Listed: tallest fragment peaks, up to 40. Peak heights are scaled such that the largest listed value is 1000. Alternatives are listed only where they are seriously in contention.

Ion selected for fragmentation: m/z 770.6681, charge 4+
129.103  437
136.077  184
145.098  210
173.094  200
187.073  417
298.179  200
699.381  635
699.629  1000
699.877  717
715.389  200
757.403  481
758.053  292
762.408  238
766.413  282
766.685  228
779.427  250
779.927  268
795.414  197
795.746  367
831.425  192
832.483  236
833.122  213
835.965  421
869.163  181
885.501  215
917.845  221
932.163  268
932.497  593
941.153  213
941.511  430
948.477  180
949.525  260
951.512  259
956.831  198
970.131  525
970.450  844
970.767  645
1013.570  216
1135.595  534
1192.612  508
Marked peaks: 715.389 -> y11^2+, 779.427 -> y12^2+ +Q, 835.965 -> y13^2+ +L, 885.501 -> y14^2+ +V, 949.525 -> y15^2+ +Q, 1013.570 -> y16^2+ +Q, 932.497 -> b17-NH3^2+, 766.413 -> p-NH3^4+, 779.927 -> y12^2+ iso1
Sequences that fit:
  NGSAQQVQKLQQVLQMVKDRIQQQQR (60%)

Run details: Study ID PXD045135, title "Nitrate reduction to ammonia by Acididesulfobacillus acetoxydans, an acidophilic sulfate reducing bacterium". Organism: Acididesulfobacillus acetoxydans. Cells sonicated, proteins reduced, alkylated, captured by protein aggregation capture, trypsin digested, C8 cleanup; nanoLC EASY-nLC1000 C18 50 min gradient, Orbitrap Exploris 480 DDA, MaxQuant LFQ. Sample conditions: strain: DSM 29876; material: cells; medium: anoxic basal medium with glycerol and yeast extract; time: mid-exponential phase; treatment: sulfate as electron acceptor (20 mM sulfate). Digestion enzyme: trypsin. For these measurements the instrument was Orbitrap Exploris 480 and fragmentation was done by HCD.